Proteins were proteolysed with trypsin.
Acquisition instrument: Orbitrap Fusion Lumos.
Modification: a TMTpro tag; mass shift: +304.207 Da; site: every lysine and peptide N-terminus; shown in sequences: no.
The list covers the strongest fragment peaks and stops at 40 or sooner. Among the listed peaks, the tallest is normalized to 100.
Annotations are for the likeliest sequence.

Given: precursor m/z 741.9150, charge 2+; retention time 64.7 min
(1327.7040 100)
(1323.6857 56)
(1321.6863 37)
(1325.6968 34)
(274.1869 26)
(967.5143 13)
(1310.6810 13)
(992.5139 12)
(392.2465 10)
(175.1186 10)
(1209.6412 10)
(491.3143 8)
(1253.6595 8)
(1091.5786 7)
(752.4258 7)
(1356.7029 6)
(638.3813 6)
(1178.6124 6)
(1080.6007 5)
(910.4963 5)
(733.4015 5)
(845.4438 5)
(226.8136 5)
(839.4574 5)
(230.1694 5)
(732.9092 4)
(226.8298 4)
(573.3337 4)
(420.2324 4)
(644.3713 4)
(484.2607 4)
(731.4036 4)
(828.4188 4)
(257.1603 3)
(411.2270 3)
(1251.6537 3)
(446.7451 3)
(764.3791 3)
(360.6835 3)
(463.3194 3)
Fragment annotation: y(1) +R 175.1186, y(2) +V 274.1869, y(5) +GLE 573.3337, y(6) +A 644.3713, y(7) +S 731.4036, y(8) +N 845.4438, y(9) +F 992.5139, y(10) +V 1091.5786, b(1) +S 392.2465, b(2) +V 491.3143, b(3) +F 638.3813, b(4) +N 752.4258, b(5) +S 839.4574, b(6) +A 910.4963, b(7) +G 967.5143, b(8) +L 1080.6007, b(9) +E 1209.6412, y(2)-NH3 257.1603, y(8)-NH3 828.4188, a(2) 463.3194, prec-H2O^2+ 732.9092, prec-NH3^2+ 733.4015
Call: SVFNSAGLEVR
Confidence in the match: almost certain
Modifications: only the fixed ones
Molecular formula: C59[13C]7H108N16[15N]2O20
Monoisotopic mass: 1481.8163 Da
Error: -0.6 ppm
Intensity explained: 35%
Bonds covered: 10 of 10
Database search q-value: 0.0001
Measured neutral mass: 1481.815 Da
Residues whose order the peaks leave open: none